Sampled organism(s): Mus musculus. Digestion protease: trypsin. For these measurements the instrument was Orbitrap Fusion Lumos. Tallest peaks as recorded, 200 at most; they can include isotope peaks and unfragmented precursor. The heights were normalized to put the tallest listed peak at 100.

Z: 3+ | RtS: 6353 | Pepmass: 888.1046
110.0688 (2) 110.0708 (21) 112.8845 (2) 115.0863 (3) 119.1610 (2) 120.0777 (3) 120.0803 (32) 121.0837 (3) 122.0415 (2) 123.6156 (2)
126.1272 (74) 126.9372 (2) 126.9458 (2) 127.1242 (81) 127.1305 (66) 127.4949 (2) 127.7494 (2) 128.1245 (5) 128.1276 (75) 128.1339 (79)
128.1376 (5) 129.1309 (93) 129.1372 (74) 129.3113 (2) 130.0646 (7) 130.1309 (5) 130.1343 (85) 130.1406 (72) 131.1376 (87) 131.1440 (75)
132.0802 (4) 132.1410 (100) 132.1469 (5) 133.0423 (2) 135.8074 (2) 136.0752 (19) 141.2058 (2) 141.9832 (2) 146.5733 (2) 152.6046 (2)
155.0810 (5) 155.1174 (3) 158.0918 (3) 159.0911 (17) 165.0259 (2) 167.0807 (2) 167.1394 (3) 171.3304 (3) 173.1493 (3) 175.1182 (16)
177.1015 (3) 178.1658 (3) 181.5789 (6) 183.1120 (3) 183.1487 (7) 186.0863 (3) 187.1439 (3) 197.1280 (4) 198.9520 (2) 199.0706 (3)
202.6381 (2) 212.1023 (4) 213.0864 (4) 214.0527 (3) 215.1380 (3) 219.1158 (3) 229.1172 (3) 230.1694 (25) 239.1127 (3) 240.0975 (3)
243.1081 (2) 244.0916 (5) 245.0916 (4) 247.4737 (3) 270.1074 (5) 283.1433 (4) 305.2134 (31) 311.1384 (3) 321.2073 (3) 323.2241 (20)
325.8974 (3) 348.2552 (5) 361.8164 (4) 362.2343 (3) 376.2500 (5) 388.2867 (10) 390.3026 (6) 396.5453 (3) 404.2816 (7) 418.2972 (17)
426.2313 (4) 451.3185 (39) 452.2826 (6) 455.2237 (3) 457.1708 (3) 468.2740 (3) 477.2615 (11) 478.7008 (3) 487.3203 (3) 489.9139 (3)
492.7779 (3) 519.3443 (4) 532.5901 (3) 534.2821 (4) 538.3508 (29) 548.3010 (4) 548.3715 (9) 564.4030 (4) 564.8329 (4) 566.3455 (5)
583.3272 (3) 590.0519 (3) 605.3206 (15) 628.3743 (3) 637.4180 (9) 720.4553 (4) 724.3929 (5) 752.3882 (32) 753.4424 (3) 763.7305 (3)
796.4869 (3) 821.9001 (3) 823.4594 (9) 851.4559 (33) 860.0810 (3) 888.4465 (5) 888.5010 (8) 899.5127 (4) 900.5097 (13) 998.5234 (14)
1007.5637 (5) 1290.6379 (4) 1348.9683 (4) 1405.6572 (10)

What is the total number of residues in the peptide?
17 residues.

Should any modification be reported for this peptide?
Modified: yes (a TMTpro tag on the N-terminus, oxidation on M14 and a TMTpro tag on K17).

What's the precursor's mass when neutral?
2661.292 Da, which is the difference m/z − 1.00728 multiplied by 3.

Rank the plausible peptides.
{"[+304.2071]-GDQFVFYEDWGETM[+15.9949]VSK[+304.2071]": "99%"}

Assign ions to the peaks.
reporter ion 132.1410, reporter ion 129.1309, reporter ion 131.1376, reporter ion 130.1343, reporter ion 127.1242, reporter ion 128.1339, reporter ion 128.1276, reporter ion 131.1440, reporter ion 126.1272, reporter ion 129.1372, reporter ion 130.1406, reporter ion 127.1305, y1 451.3185, b5 851.4559, b4 752.3882, imm F 120.0803, cleaved tag 305.2134, y2 538.3508, imm Y 136.0752, imm W 159.0911, b3 605.3206, b6 998.5234, b2 477.2615, b9 1405.6572, y3 637.4180, a5 823.4594, y7-CH4SO 1007.5637, reporter ion 132.1469, a4 724.3929, reporter ion 128.1245, reporter ion 128.1376, reporter ion 130.1309, y4-CH4SO 720.4553, b8 1290.6379, b1 362.2343, imm F iso1 121.0837

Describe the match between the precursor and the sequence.
Since the calculated m/z is 888.1045, the error works out to +0.1 ppm.

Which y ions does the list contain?
y1, y2 and y3.

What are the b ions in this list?
b1, b2, b3, b4, b5, b6, b8 and b9.